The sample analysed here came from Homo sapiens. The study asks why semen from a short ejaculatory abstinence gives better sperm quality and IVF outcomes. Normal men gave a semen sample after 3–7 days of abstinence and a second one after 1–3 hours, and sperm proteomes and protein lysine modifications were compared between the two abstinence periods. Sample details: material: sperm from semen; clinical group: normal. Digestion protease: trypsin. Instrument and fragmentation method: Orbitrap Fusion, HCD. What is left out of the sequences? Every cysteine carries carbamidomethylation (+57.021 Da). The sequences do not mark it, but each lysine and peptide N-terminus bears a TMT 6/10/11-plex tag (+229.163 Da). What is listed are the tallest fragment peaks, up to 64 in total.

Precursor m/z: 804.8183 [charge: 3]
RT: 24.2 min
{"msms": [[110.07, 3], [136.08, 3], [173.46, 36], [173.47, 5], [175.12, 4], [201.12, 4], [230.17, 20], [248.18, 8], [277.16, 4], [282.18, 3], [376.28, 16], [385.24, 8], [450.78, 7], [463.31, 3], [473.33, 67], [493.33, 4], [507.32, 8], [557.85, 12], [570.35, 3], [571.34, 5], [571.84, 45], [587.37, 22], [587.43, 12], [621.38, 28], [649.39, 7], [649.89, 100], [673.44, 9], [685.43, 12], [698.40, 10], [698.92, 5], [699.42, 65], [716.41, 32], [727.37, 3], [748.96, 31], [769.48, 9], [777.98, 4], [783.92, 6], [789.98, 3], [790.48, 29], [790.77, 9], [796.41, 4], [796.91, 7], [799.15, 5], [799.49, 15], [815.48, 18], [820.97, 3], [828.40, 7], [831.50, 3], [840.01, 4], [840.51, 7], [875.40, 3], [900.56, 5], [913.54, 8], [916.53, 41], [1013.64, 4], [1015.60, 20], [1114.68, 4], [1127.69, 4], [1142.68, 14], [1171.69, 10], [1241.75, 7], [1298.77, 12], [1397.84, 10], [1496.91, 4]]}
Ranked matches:
* KPSEIEVGVVTVENPK: confident, 99%
Mods: only the fixed ones | Elemental formula: C100[13C]12H189N22[15N]3O32 | Mass error: +3.6 ppm | Share of listed intensity explained: 78% | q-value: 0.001 | Source protein: Proteasome subunit alpha type-6 (PSMA6, P60900) | Position in protein: 211-226 | Specificity: one end was not made by the enzyme | Residues the ladder does not order: P2-E4
Peak annotations: y1 (376.28); y2 (473.33); y3 (587.37); y4 (716.41); y5 (815.48); y6 (916.53); y7 (1015.60); y9 (1171.69); b1 (587.43); b4 (900.56); b4++ (450.78); b5 (1013.64); b5++ (507.32); b6 (1142.68); b6++ (571.84); b7 (1241.75); b7++ (621.38); b8 (1298.77); b8++ (649.89); b9 (1397.84); b9++ (699.42); b10 (1496.91); b10++ (748.96); b11++ (799.49); b13++ (913.54); y3-NH3 (570.35); y4-H2O (698.40); b11-H2O++ (790.48); b12-H2O++ (840.01); a6 (1114.68); precursor-NH3+++ (799.15); int VT (201.12); tag ion (230.17); b12-H2O++ isotope (840.51)